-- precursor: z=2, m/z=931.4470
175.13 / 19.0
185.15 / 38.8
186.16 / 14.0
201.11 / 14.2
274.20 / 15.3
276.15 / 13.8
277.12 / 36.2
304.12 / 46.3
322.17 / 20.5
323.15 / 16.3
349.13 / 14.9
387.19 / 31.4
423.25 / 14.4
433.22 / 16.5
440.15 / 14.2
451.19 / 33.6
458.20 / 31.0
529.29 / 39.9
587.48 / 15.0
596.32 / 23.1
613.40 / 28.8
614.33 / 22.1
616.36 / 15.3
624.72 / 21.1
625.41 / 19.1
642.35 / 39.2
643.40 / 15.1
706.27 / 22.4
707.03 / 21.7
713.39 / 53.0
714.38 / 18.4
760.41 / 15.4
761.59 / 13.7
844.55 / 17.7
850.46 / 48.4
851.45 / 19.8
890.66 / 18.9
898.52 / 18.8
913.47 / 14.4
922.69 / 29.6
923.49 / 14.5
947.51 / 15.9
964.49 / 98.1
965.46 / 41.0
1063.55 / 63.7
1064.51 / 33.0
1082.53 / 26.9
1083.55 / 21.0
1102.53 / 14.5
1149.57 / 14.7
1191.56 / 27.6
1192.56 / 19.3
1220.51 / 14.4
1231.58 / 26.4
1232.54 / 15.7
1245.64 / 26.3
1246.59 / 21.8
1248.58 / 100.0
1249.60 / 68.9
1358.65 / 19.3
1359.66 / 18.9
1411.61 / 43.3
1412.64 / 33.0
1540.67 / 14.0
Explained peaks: y1 +R(+10.01) (185.15); y3 +AM (387.19); y4 +A (458.20); y5 +A (529.29); y6 +L (642.35); y7 +A (713.39); y8 +H (850.46); y9 +N (964.49); y10 +V (1063.55); y11 +Q (1191.56); y12 +G (1248.58); y12++ (624.72); y13 +Y (1411.61); y13++ (706.27); y14 +E (1540.67); y15++ +F (844.55); b2 +SS (175.13); b3 +F (322.17); b4 +E (451.19); b8 (898.52); b10 +NH (1149.57); b11 +A (1220.51); y4-H2O (440.15); y9-NH3 (947.51); y12-NH3 (1231.58); b3-H2O (304.12); b4-H2O (433.22); a4 (423.25); b5-H2O or y11++ (596.32); precursor-H2O++ (922.69); y6 13C (643.40); y7 13C (714.38); y8 13C (851.45); y9 13C (965.46); y10 13C (1064.51); y11 13C (1192.56); y12-NH3 13C (1232.54); y12 13C (1249.60); y13 13C (1412.64)
Putative peptide: SSFEYGQVNHALAAAMR(+10.01) 99%
PTMs: a heavy SILAC label on R17
Molecular formula: C74[13C]6H122N20[15N]4O25S
Mass error: -1.2 ppm
Explained intensity: 73%
Bond coverage: 14 of 16
Protein's organism: Homo sapiens
Neutral mass: 1860.879 Da

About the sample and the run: The origin of the sample is Homo sapiens. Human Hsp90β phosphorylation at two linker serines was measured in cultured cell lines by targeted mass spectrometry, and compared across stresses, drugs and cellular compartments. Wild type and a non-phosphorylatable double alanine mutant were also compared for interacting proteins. The instrument used was Orbitrap Fusion. Fragment masses are of low resolution, good to about 0.5 m/z.